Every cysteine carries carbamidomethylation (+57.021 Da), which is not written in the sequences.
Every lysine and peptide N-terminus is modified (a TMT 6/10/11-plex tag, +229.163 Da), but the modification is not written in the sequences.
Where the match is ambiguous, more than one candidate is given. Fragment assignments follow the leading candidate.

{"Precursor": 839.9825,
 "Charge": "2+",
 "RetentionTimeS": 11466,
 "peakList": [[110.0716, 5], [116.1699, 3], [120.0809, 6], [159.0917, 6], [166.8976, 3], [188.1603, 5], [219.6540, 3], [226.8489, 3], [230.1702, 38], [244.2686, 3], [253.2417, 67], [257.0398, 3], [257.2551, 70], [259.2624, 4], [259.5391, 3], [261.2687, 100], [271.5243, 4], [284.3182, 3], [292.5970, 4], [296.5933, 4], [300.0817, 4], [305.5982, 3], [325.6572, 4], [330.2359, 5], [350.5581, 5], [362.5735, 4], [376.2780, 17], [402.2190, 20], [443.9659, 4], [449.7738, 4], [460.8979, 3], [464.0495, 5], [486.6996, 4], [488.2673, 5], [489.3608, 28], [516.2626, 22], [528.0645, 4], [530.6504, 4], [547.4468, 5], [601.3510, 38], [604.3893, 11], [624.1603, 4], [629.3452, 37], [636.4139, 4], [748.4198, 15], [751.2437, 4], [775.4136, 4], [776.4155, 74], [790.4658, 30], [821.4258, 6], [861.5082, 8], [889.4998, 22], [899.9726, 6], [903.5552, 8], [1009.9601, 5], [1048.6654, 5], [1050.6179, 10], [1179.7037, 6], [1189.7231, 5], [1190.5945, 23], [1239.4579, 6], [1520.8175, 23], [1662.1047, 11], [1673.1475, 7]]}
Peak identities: 376.2780 (y1) | 489.3608 (y2) | 604.3893 (y3) | 790.4658 (y4) | 903.5552 (y5) | 1050.6179 (y6) | 402.2190 (b2) | 516.2626 (b3) | 629.3452 (b4) | 776.4155 (b5) | 889.4998 (b6) | 1190.5945 (b8) | 488.2673 (a3) | 601.3510 (a4) | 748.4198 (a5) | 861.5082 (a6) | 120.0809 (immonium F) | 159.0917 (immonium W) | 230.1702 (intact tag)
Best match: GDNLFIWDIK (99%)
PTMs: only the fixed ones; Chemical formula: C74[13C]8H125N15[15N]2O20; Calculated monoisotopic mass: 1677.9496 Da; Share of listed intensity explained: 48%; Cleavages seen: 8 of 9; Protein: UBC core domain-containing protein (MGAL_10B035011, A0A8B6FGE9); Location: 197-206

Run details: The sample was obtained from Mytilus galloprovincialis. The sample: run type: fraction series; material: gills; mixed conditions: control, solvent control (acetone) and TDCPP 10 µg/L at 7 and 28 days; extract: high pH reversed-phase peptide fraction; fraction: fraction 6. The digestion used trypsin. Acquired on LTQ Orbitrap Elite.